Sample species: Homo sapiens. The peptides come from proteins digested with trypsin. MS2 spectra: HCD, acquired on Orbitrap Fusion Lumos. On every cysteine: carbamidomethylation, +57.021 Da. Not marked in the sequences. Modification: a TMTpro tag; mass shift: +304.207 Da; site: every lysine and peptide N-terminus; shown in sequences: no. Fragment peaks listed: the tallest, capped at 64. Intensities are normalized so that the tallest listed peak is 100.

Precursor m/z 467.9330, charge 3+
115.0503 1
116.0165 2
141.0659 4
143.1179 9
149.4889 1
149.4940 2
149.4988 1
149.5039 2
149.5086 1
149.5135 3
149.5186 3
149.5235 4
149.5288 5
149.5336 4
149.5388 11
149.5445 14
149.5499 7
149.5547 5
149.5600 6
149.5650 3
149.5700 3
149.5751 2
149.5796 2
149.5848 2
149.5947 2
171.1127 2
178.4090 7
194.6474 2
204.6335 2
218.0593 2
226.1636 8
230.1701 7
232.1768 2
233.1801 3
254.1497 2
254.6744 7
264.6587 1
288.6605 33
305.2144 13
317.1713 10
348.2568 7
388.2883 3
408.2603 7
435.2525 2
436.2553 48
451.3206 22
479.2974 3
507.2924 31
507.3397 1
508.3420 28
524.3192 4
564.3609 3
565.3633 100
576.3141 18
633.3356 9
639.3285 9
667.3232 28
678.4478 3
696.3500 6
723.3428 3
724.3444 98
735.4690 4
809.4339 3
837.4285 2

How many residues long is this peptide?
A total of 8 residues.

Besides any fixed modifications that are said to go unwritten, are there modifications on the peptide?
No modifications to list.

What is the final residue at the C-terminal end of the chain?
Lysine (K)

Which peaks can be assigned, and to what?
115.0503 GG internal, 143.1179 GL-CO internal, 171.1127 GL internal, 218.0593 CG internal, 226.1636 y1++, 254.6744 y2++, 305.2144 whole tag, 408.2603 a1, 436.2553 b1, 451.3206 y1, 479.2974 a2, 507.2924 b2, 508.3420 y2, 565.3633 y3, 639.3285 a3, 667.3232 b3, 678.4478 y4, 696.3500 a4, 724.3444 b4, 735.4690 y5, 809.4339 a5, 837.4285 b5

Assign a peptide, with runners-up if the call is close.
#1 MACGLGGK	99%

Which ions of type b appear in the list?
b1, b2, b3, b4 and b5.

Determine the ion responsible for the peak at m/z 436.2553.
m/z 436.2553 is labelled b1, which refers to the first residue (M), charge 1+.

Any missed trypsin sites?
None.

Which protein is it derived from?
Importin-5 (IPO5, O00410), residues 346 to 353.